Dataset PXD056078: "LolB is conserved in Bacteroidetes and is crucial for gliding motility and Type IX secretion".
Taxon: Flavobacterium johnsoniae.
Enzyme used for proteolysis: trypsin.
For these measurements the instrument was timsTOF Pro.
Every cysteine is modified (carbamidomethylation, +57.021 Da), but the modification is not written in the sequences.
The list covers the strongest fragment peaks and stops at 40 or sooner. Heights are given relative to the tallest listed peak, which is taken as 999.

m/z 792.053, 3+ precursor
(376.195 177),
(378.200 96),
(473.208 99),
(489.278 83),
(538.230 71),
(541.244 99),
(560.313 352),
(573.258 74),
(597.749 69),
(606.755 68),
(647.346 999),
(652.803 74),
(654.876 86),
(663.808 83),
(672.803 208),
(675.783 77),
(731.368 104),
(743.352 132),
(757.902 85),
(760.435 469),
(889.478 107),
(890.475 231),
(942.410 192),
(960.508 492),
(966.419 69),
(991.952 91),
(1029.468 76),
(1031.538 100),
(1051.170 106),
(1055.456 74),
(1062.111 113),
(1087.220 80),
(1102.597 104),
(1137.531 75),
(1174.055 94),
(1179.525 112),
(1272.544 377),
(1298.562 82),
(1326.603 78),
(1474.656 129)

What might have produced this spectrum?
LTYYEGTNMAQAAAELSALSNR
Conf.: 99%

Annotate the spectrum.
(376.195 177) y3,
(378.200 96) b3,
(473.208 99) none,
(489.278 83) y4,
(538.230 71) none,
(541.244 99) none,
(560.313 352) y5,
(573.258 74) none,
(597.749 69) none,
(606.755 68) none,
(647.346 999) y6,
(652.803 74) none,
(654.876 86) none,
(663.808 83) none,
(672.803 208) none,
(675.783 77) none,
(731.368 104) none,
(743.352 132) none,
(757.902 85) none,
(760.435 469) y7,
(889.478 107) y8,
(890.475 231) none,
(942.410 192) b8,
(960.508 492) y9,
(966.419 69) none,
(991.952 91) none,
(1029.468 76) none,
(1031.538 100) y10,
(1051.170 106) none,
(1055.456 74) b9-18,
(1062.111 113) none,
(1087.220 80) none,
(1102.597 104) y11,
(1137.531 75) none,
(1174.055 94) none,
(1179.525 112) none,
(1272.544 377) b11,
(1298.562 82) none,
(1326.603 78) none,
(1474.656 129) none

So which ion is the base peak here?
The peak at m/z 647.346 belongs to y6, i.e. the last 6 residues (SALSNR), charge 1+.

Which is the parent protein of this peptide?
Acriflavin resistance protein (BKM63_20960, A0A1J7BMF3), residues 93 to 114 (shared; other genes: 1).

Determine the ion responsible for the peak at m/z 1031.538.
mz=1031.538; ion=y10; description=the last 10 residues (AAELSALSNR), charge 1+

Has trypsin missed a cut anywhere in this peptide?
Missed sites: 0.